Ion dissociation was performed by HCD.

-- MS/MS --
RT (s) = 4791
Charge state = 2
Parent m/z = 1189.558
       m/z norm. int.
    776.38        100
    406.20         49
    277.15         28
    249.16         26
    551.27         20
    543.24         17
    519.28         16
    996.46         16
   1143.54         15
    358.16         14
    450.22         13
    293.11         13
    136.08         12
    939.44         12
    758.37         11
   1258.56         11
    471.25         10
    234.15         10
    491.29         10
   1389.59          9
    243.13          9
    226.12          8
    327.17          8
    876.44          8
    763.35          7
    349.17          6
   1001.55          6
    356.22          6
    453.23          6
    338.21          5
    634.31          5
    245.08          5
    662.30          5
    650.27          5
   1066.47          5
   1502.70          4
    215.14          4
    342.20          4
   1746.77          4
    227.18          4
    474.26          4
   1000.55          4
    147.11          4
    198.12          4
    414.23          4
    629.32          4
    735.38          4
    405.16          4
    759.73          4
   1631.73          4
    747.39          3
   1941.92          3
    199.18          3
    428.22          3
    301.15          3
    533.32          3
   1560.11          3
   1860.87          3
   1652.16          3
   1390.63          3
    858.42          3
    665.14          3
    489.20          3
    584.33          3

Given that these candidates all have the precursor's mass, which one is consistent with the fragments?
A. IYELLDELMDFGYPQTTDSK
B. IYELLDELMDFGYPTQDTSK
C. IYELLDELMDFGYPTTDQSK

A

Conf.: confident, 99%
Annotated peaks:
136.08,imm Y
147.11,y1
198.12,int(PQ-28)
199.18,int(LL-28)
215.14,int(EL-28)
226.12,int(PQ)
227.18,int(LL)
234.15,y2
243.13,int(EL)
245.08,int(DE)
249.16,a2
277.15,b2
293.11,int(YE)
327.17,int(PQT)
338.21,int(ELL-18)
342.20,int(LLD)
349.17,y3
356.22,int(ELL)
358.16,int(LDE)
405.16,int(TTDS)
406.20,b3
428.22,int(PQTT)
450.22,y4
471.25,int(ELLD)
489.20,int(DELM)
491.29,a4
519.28,b4
543.24,int(PQTTD)
551.27,y5
662.30,y6-17
747.39,b6
758.37,y7-18
776.38,y7
858.42,b7-18
876.44,b7
939.44,y8
996.46,y9
1143.54,y10
1258.56,y11
1389.59,y12
1502.70,y13
1631.73,y14
1746.77,y15